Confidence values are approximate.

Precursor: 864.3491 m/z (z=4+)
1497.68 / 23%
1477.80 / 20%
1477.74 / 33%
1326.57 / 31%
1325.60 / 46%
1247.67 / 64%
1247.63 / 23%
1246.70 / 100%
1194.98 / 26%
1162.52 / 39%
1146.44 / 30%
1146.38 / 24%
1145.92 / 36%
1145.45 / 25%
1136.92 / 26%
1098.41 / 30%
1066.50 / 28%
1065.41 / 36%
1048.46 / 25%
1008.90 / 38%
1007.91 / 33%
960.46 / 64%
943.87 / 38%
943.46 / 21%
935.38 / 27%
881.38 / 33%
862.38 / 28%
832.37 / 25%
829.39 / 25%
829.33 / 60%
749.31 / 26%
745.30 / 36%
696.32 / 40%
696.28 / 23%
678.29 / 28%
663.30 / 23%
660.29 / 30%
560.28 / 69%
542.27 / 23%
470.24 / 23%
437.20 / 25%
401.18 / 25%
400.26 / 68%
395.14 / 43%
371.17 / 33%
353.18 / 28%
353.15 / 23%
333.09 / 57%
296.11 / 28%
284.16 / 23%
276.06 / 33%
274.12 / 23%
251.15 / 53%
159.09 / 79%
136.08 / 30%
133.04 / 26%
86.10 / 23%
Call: TSLC[Carbamidomethyl]YAPSWVC[Carbamidomethyl]DGANDC[Carbamidomethyl]GDYSDERDC[Carbamidomethyl]PGVK (prob. 90%)
Modifications: carbamidomethylation on C4, carbamidomethylation on C11, carbamidomethylation on C17 and carbamidomethylation on C26
From protein: Prolow-density lipoprotein receptor-related protein 1 (LRP1, Q07954)
Taxon: Homo sapiens
Measured neutral mass: 3453.367 Da
Order taken from the database: T1-A6, P7-W9, G13-A14, N15-D16, G18-D19, S21-D22, E23-D25, P27-K30
Peak identities:
86.10: L/I immonium
136.08: Y immonium
159.09: W immonium
274.12: internal LC[Carbamidomethyl]
284.16: b3-H2O
333.09: internal C[Carbamidomethyl]DG
371.17: internal PSW
395.14: internal C[Carbamidomethyl]YA
400.26: y4
401.18: internal DER
470.24: internal PSWV
560.28: y5
663.30: y11++
678.29: b6-H2O
696.32: b6
749.31: y13++
829.33: y14++
862.38: b8-H2O
935.38: y16-NH3++
943.46: y8-NH3
943.87: y16++
960.46: y8
1007.91: y18++
1048.46: b9-H2O
1065.41: y19++
1136.92: y20-NH3++
1145.45: y20++
1162.52: y10
1194.98: y21++
1325.60: y11

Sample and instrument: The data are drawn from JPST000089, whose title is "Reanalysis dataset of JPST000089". Sample from Homo sapiens. The sample: strain: TIG-120; material: dermal fibroblast cells. Peptides were generated by digestion with trypsin. MS instrument: TripleTOF 5600.